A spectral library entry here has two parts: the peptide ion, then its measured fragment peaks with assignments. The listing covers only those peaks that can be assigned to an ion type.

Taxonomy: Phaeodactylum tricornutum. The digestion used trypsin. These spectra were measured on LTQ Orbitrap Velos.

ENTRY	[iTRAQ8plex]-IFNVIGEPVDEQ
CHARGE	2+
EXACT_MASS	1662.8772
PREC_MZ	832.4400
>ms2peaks
(147.076 27) = y1
(258.109 11) = y2-H2O
(276.119 4) = y2
(305.210 9) = intact tag
(312.152 9) = int PVD
(391.144 17) = y3
(418.293 9) = b1
(441.198 12) = int EPVD
(569.261 4) = y5-H2O
(587.265 77) = y5
(773.325 11) = y7
(778.467 12) = b4
(886.404 7) = y8
(891.560 36) = b5
(948.587 7) = b6
(1077.620 100) = b7
(1273.734 30) = b9
(1388.786 12) = b10
(1517.813 18) = b11
Probability: 99%

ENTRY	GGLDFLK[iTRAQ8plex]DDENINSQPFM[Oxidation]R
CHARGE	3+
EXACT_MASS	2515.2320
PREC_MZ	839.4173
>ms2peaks
(175.119 25) = y1
(200.140 14) = a3
(228.134 37) = b3
(286.139 10) = int GLD
(343.161 56) = b4
(490.229 29) = b5
(502.278 67) = y4-CH4SO
(549.253 10) = y4-NH3
(566.276 100) = y4
(603.310 11) = b6
(630.336 14) = y5-CH4SO
(663.356 14) = int K[iTRAQ8plex]DD
(694.337 20) = y5
(717.371 32) = y6-CH4SO
(754.885 10) = b11(2+)
(781.365 46) = y6
(808.483 11) = int DFLK[iTRAQ8plex]
(831.410 89) = y7-CH4SO
(895.409 79) = y7
(925.467 28) = y13-CH4SO(2+)
(925.970 36) = y13-CH4SO(2+) isotope
(944.493 26) = y8-CH4SO
(957.466 26) = y13(2+)
(982.008 18) = y14-CH4SO(2+)
(1008.493 19) = y8
(1014.006 12) = y14(2+)
(1035.615 16) = b7
(1058.534 19) = y9-CH4SO
(1122.534 18) = y9
(1302.599 13) = y11-CH4SO
(1394.706 10) = b10
(1417.636 22) = y12-CH4SO
(1481.615 12) = y12
Probability: 90%
Alternative assignments: GGLDFLK[iTRAQ8plex]DDENINSQP[Oxidation]FMR - 5%